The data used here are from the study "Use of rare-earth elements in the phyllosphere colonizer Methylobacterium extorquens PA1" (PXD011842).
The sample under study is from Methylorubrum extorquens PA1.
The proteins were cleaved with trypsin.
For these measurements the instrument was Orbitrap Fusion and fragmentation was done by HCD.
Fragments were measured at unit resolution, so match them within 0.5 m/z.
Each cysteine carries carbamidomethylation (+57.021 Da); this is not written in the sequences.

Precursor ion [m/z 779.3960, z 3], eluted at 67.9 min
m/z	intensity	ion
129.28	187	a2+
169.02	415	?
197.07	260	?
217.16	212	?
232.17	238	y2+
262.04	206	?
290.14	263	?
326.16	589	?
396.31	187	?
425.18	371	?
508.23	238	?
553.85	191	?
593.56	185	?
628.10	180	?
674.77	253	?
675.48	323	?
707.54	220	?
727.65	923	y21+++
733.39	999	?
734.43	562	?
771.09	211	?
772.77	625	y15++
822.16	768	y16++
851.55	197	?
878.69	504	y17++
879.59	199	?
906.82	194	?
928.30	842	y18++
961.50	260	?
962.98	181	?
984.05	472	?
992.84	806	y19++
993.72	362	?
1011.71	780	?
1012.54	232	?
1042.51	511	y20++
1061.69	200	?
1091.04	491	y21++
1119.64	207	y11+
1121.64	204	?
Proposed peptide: GVPVEVIVGDDHSTDETAAIVGR, probability 0.90
Modifications: none
Share of listed intensity explained: 40%
Cleavages seen: 9 of 22
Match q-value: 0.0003
Protein's organism: Methylorubrum extorquens
Precursor neutral mass: 2335.166 Da
Order taken from the database: G1-V2, G9-H12, S13-V21, G22-R23